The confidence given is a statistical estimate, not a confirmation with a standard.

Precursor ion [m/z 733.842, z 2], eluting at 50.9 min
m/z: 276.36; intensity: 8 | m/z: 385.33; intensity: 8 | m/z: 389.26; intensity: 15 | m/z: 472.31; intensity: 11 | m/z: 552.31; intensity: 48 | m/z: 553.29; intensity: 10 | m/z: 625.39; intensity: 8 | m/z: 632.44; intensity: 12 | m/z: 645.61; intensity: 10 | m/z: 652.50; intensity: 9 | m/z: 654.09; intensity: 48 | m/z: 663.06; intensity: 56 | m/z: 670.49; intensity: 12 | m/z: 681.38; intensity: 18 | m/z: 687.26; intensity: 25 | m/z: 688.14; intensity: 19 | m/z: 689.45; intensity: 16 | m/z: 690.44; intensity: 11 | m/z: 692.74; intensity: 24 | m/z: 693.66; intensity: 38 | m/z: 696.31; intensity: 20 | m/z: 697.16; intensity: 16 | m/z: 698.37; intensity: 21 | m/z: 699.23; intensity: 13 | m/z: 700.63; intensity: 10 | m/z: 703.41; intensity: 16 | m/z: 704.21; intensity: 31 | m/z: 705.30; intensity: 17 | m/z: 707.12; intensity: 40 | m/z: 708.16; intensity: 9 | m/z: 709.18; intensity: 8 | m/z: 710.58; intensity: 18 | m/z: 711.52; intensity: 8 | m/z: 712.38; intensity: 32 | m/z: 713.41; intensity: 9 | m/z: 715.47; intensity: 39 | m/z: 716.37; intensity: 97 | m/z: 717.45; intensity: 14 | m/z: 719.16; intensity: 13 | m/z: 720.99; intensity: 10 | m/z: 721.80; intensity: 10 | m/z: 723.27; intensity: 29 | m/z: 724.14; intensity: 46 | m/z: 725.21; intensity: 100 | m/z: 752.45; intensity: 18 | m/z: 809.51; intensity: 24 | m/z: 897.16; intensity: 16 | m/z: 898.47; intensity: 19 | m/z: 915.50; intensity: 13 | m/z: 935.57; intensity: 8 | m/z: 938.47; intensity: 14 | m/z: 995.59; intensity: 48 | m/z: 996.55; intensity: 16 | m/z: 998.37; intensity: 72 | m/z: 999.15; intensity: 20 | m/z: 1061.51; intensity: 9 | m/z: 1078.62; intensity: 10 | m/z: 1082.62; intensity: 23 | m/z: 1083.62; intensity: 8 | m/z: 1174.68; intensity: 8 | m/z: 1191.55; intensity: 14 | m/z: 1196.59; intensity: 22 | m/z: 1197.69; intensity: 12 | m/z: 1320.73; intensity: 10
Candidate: AAQNSGE[+57.0215]AEYIEK [0.85]
PTMs: carbamidomethylation on E7
Molecular formula: C61H95N17O25
Share of listed intensity explained: 41%
Backbone bonds with an ion: 11 of 12
Protein: Laminin subunit beta-1 (LAMB1, P07942)
Organism: Homo sapiens
Observed mass: 1465.669 Da
Stretches of unproven order: none
Peak identities: [(276.36, "y2"), (385.33, "b4"), (389.26, "y3"), (472.31, "b5"), (552.31, "y4"), (553.29, "y4 M+1"), (663.06, "y11 2+"), (681.38, "y5"), (698.37, "b7-NH3 or y12 2+"), (715.47, "b7"), (725.21, "parent-H2O 2+"), (752.45, "y6"), (898.47, "b9-NH3"), (915.50, "b9"), (938.47, "y7"), (995.59, "y8"), (996.55, "y8 M+1"), (1061.51, "b10-NH3"), (1078.62, "b10"), (1082.62, "y9"), (1083.62, "y9 M+1"), (1174.68, "b11-NH3"), (1191.55, "b11"), (1196.59, "y10"), (1197.69, "y10 M+1"), (1320.73, "b12")]

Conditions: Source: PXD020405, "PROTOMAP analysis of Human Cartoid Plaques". Species of origin: Homo sapiens. Peptides were generated by digestion with trypsin. The experiment used CID for fragmentation. MS2 resolution: low (0.5 m/z tolerance).